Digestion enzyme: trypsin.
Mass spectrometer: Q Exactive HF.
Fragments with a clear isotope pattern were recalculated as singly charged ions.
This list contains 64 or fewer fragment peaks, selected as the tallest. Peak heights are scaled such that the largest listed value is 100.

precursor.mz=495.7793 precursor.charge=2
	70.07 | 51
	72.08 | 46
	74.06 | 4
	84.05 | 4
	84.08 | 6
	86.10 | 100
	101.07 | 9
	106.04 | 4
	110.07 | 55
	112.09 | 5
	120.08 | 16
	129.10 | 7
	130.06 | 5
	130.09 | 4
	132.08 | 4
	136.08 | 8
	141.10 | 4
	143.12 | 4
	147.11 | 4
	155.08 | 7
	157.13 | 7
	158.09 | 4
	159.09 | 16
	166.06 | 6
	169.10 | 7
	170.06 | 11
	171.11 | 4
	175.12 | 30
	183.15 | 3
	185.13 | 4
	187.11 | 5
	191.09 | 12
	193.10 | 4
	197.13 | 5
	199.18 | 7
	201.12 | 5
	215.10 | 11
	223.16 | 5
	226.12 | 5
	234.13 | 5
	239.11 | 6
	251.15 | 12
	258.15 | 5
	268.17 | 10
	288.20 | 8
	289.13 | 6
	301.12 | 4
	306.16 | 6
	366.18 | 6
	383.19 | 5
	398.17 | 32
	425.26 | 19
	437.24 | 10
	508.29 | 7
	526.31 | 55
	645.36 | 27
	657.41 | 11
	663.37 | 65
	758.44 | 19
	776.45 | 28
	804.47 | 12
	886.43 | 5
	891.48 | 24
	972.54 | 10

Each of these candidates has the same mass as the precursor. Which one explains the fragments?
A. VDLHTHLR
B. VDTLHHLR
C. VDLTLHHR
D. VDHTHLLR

A, i.e. VDLHTHLR.

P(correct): 0.99
Peak labels: y1 = 175.12, y2 = 288.20, y3 = 425.26, y4 = 526.31, y5 = 663.37, y6 = 776.45, y7 = 891.48, b2 = 215.10, y1-NH3 = 158.09, y5-H2O = 645.36, y6-H2O = 758.44, a2 = 187.11, int(LH-CO) = 223.16, int(HT) = 239.11, int(LH) = 251.15, int(DLH) = 366.18, immonium V = 72.08, immonium T = 74.06, immonium L/I = 86.10, immonium H = 110.07, immonium R-NH3 = 112.09